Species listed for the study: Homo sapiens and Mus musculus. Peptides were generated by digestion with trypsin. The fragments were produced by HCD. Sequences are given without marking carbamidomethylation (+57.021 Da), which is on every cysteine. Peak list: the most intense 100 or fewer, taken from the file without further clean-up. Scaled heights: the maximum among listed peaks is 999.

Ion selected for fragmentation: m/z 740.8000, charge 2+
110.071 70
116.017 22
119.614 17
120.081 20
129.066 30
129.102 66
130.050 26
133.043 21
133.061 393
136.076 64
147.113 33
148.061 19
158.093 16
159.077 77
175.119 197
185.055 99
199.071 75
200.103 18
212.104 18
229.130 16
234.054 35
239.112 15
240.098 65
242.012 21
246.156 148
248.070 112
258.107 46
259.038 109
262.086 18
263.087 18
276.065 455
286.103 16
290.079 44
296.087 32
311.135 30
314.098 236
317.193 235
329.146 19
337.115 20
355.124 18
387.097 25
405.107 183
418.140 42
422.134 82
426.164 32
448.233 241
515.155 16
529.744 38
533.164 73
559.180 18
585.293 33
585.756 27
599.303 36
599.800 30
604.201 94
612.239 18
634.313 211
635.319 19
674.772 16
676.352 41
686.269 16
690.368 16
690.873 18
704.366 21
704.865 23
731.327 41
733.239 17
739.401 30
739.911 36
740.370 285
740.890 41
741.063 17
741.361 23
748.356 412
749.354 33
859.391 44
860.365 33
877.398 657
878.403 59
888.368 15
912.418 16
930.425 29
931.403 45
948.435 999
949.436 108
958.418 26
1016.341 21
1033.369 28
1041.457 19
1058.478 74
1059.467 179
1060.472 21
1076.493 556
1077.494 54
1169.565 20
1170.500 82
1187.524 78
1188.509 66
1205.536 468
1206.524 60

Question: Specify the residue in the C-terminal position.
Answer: The residue is arginine (R).

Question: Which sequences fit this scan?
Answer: DCEQAENWMAAR - 0.99

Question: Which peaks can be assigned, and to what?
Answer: 133.043 (immonium C(cam)) | 158.093 (y1-17) | 175.119 (y1) | 200.103 (int(QA)) | 229.130 (y2-17) | 240.098 (int(EQ-18)) | 246.156 (y2) | 248.070 (a2) | 258.107 (int(EQ)) | 262.086 (int(CE-28)) | 276.065 (b2) | 290.079 (int(CE)) | 311.135 (int(EQA-18)) | 317.193 (y3) | 329.146 (int(EQA)) | 387.097 (b3-18) | 405.107 (b3) | 418.140 (int(CEQ)) | 448.233 (y4) | 515.155 (b4-18) | 529.744 (y9-18^2) | 533.164 (b4) | 604.201 (b5) | 634.313 (y5) | 635.319 (y5+i) | 674.772 (y11-17^2) | 731.327 (y6-17) | 733.239 (b6) | 748.356 (y6) | 749.354 (y6+i) | 859.391 (y7-18) | 860.365 (y7-17) | 877.398 (y7) | 878.403 (y7+i) | 930.425 (y8-18) | 931.403 (y8-17) | 948.435 (y8) | 949.436 (y8+i) | 1016.341 (b8-17) | 1033.369 (b8) | 1058.478 (y9-18) | 1059.467 (y9-17) | 1060.472 (y9-17+i) | 1076.493 (y9) | 1077.494 (y9+i) | 1187.524 (y10-18) | 1188.509 (y10-17) | 1205.536 (y10)